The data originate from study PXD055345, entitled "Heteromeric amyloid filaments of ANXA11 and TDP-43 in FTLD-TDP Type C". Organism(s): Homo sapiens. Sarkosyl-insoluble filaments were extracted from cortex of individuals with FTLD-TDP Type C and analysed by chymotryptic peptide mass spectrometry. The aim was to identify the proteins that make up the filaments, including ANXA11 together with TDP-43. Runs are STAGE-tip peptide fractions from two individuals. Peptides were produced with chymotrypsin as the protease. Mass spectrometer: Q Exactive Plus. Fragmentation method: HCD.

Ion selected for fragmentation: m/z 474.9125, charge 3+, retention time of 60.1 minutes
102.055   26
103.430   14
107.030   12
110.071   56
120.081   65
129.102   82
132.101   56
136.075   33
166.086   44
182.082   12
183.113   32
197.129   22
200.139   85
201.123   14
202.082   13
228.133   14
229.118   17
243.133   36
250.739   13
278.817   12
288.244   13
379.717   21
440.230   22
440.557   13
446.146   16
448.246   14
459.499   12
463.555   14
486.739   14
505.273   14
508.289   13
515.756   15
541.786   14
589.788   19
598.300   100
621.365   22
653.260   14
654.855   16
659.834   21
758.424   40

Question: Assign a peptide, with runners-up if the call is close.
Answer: {"NLGENHHLRVSF": "99%"}

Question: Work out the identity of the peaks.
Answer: y10(2+) (598.300); a2 (200.139); imm. F (120.081); imm. H (110.071); y1 (166.086); y6 (758.424); imm. E (102.055); y5 (621.365); y6(2+) (379.717); y10-NH3(2+) (589.788); y11(2+) (654.855); y8(2+) (505.273); b2 (228.133); y7(2+) (448.246); y4 (508.289)

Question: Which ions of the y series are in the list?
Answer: y1, y4, y5, y6, y7, y8, y10 and y11.

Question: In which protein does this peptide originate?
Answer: Polypyrimidine tract-binding protein 2 (PTBP2, Q9UKA9), residues 515 to 526.

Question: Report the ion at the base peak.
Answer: The annotation at m/z 598.300 is y10(2+), which stands for the last 10 residues (GENHHLRVSF), charge 2+.

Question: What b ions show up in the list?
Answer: b2.